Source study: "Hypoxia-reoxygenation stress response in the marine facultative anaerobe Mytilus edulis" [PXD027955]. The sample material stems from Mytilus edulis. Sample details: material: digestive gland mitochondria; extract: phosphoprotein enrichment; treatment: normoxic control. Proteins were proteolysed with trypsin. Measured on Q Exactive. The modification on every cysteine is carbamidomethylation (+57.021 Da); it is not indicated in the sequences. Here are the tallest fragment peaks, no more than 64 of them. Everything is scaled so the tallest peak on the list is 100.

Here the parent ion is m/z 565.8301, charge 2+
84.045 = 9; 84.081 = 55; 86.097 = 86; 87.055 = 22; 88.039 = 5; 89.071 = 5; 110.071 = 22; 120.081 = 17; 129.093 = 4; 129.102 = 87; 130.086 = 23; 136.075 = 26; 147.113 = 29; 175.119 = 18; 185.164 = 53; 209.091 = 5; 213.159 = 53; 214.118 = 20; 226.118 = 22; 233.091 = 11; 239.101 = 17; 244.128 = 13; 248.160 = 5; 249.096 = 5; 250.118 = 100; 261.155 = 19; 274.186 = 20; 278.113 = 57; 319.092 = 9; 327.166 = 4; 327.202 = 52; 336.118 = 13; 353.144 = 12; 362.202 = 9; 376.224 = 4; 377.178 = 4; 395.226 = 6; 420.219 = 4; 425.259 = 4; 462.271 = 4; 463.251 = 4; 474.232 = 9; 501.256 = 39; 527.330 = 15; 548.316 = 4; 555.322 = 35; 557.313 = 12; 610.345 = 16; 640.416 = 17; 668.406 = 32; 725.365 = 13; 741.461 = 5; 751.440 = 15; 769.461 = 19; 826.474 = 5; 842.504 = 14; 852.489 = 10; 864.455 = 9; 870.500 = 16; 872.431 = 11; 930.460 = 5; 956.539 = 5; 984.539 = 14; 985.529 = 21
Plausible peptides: {"REIGVLTTNK": "high, 99%"}
Matched intensity: 45% | Protein: ABI2 (MEDL_44648, A0A8S3TDQ9) | Residues: 107-116 | Observed mass: 1129.646 Da
Interpreted peaks: 84.05 imm(E-H2O); 84.08 imm(K-NH3); 86.10 imm(L/I); 87.06 imm(N); 129.10 y1-H2O; 130.09 y1-NH3; 147.11 y1; 244.13 y2-NH3; 261.16 y2; 362.20 y3; 376.22 b7-H2O++; 463.25 y4; 527.33 a5; 555.32 b5; 557.31 parent-NH3++; 640.42 a6; 668.41 b6; 741.46 a7; 751.44 b7-H2O; 769.46 b7; 842.50 a8; 852.49 b8-H2O; 870.50 b8; 956.54 y9-H2O; 984.54 b9